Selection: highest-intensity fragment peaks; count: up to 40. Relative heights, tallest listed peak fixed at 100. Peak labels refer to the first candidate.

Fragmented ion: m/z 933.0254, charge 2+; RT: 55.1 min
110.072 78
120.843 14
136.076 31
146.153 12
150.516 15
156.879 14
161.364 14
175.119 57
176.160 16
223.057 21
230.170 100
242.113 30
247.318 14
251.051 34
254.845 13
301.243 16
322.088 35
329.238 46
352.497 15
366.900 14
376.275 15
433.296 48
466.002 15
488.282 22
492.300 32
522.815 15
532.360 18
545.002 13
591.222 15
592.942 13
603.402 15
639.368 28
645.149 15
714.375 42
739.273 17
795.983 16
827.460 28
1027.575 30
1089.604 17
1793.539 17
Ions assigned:
- y1, 376.275
- y2, 433.296
- y3, 532.360
- y4, 603.402
- y9, 1089.604
- b1, 329.238
- b2, 492.300
- b3, 639.368
- a1, 301.243
- Imm-H, 110.072
- Imm-Y, 136.076
- cleaved tag, 230.170
Interpretation: [+229.1629]-VYFHTDAAQAVGK[+229.1629]
Conf.: 99%
Could also be: none found
Chemical formula: C80[13C]8H135N19[15N]2O23 | Theoretical neutral mass: 1864.0249 Da | Mass error: +6.1 ppm | Order taken from the database: T5-Q9

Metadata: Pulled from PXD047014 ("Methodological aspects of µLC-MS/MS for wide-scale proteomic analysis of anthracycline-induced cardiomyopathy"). The specimen is from Oryctolagus cuniculus. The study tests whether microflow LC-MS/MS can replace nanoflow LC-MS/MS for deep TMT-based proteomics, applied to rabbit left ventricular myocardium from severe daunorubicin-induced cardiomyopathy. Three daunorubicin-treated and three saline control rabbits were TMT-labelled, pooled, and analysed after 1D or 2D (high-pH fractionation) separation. The sample: strain: New Zealand White; material: left ventricular myocardium; tmt channels: daunorubicin-treated and saline control, 3 animals each. The peptides result from digestion with trypsin. Measured on Q Exactive (HCD).